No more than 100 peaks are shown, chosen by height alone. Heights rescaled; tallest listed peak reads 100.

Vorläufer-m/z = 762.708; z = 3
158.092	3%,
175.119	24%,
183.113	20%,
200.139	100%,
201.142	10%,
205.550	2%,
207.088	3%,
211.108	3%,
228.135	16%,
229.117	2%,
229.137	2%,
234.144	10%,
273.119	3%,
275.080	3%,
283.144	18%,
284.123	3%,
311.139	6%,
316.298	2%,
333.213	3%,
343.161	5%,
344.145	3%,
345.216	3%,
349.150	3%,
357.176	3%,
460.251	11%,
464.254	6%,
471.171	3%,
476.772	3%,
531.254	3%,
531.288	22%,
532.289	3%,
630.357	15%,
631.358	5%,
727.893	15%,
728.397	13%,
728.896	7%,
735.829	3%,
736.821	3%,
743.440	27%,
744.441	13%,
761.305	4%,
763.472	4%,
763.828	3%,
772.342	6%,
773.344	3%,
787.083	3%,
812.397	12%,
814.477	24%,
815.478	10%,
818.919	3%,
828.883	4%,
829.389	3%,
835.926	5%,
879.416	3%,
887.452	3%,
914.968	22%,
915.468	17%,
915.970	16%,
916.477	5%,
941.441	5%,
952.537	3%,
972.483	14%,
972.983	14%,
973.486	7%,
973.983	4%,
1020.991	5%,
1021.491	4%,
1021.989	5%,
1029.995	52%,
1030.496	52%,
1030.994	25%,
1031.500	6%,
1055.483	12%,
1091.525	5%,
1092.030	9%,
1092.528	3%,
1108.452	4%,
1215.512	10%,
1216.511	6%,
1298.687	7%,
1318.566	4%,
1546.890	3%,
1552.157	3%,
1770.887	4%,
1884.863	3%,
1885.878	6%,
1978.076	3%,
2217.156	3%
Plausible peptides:
- NIDDGTTDRPYSHALVAGIDR (prob. 0.99)
Modifications: none
Molecular formula: C96H152N30O35
Protein: 60S ribosomal protein L27 (rpl27, A0A8C4I127)
Precursor neutral mass: 2285.102 Da
Peak labels: 175.119 [y1], 460.251 [y4], 531.288 [y5], 630.357 [y6], 743.440 [y7], 814.477 [y8], 1298.687 [y12], 727.893 [y13 2+], 835.926 [y15 2+], 914.968 [y17 2+], 972.483 [y18 2+], 1029.995 [y19 2+], 228.135 [b2], 343.161 [b3], 736.821 [b13 2+], 772.342 [b14 2+], 828.883 [b15 2+], 158.092 [y1-NH3], 273.119 [y2-NH3], 1020.991 [y19-H2O 2+], 211.108 [b2-NH3], 200.139 [a2], 229.117 [int(ID)], 344.145 [int(IDD)], 357.176 [int(AGID)], 201.142 [a2 isotope], 229.137 [b2 isotope], 532.289 [y5 isotope], 631.358 [y6 isotope], 728.397 [y13 2+ isotope], 728.896 [y13 2+ 2nd isotope], 744.441 [y7 isotope], 815.478 [y8 isotope], 829.389 [b15 2+ isotope], 915.468 [y17 2+ isotope], 915.970 [y17 2+ 2nd isotope], 916.477 [y17 2+ 3rd isotope], 972.983 [y18 2+ isotope], 973.486 [y18 2+ 2nd isotope], 973.983 [y18 2+ 3rd isotope], 1021.491 [y19-H2O 2+ isotope], 1021.989 [y19-H2O 2+ 2nd isotope], 1030.496 [y19 2+ isotope], 1030.994 [y19 2+ 2nd isotope], 1031.500 [y19 2+ 3rd isotope]

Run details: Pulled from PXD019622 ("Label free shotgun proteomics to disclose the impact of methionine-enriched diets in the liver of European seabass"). Sample origin: Dicentrarchus labrax. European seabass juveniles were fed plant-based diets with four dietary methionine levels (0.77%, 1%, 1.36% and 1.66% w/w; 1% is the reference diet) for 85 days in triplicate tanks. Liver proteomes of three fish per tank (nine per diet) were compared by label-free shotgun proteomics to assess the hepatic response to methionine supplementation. Sample details: material: liver; time: 85 days of feeding. The enzyme used for digestion was trypsin. Note that the instrument was Q Exactive.